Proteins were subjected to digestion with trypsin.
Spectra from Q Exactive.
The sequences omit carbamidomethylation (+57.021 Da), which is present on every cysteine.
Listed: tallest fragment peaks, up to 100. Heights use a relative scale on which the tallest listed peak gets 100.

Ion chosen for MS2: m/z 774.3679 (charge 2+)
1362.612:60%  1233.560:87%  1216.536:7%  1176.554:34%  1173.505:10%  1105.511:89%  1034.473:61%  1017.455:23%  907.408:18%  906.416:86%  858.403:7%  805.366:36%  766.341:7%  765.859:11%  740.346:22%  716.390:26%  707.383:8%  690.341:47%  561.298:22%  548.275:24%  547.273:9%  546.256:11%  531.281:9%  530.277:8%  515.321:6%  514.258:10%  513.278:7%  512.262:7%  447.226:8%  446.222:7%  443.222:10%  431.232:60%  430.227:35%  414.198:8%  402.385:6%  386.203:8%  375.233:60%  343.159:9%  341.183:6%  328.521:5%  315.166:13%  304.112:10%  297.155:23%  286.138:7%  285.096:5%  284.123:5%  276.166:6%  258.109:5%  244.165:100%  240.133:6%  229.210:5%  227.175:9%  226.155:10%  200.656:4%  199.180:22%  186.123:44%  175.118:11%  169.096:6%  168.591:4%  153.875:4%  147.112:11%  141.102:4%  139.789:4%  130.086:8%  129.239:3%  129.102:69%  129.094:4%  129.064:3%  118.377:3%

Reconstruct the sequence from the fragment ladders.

Precursor m/z 774.3679, charge 2+, neutral mass 1546.721 Da.

Series: y; read from: C-terminus; start: water plus a proton (19.018):
y1 175.118: +156.100 = R
y2 276.166: +101.048 = T
y3 375.233: +99.067 = V
y? 561.298: +186.065 = perhaps W, or A + D, or E + G (order unknown)
y? 690.341: +129.043 = E
y? 805.366: +115.025 = D
y? 906.416: +101.050 = T
y? 1034.473: +128.057 = Q
y? 1105.511: +71.038 = A
y? 1176.554: +71.043 = A
y? 1233.560: +57.006 = G
y? 1362.612: +129.052 = E
Spacing between the final y ion and MH+: 185.12 = perhaps G + K (order unknown)

b fragments, read from the N-terminus, starting with one proton (1.007):
b2 186.123: +185.116 = perhaps G + K (order unknown)
b3 315.166: +129.043 = E
b? 443.222: +128.056 = perhaps Q, or A + G (order unknown)
b? 514.258: +71.036 = A
b? 858.403: +344.145 = a gap, left open
b? 1173.505: +315.102 = perhaps E + W (order unknown)
Delta (MH+ - H2O - last b): 356.21 = a gap, left open

Sequence with mass gaps: {185.116}EGAAQTDE{186.065}VTR.

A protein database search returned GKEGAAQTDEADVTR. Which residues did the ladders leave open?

The gap of 185.116 is GK, calculated 185.116.
The gap of 186.065 is AD, calculated 186.064.
Total: 1546.722 Da calculated, 1546.721 Da from the precursor.

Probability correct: 99%
Peaks accounted for: {"int GA": 129.064, "b2-NH3": 169.096, "y1": 175.118, "b2": 186.123, "int EGA": 258.109, "y2": 276.166, "int ADV": 286.138, "b3-H2O": 297.155, "b3": 315.166, "y3": 375.233, "int KEGA": 386.203, "b5": 443.222, "b6": 514.258, "y5": 561.298, "y6": 690.341, "parent-NH3^2": 765.859, "y7": 805.366, "b9": 858.403, "y8": 906.416, "y9-NH3": 1017.455, "y9": 1034.473, "y10": 1105.511, "b12": 1173.505, "y11": 1176.554, "y12-NH3": 1216.536, "y12": 1233.560, "y13": 1362.612}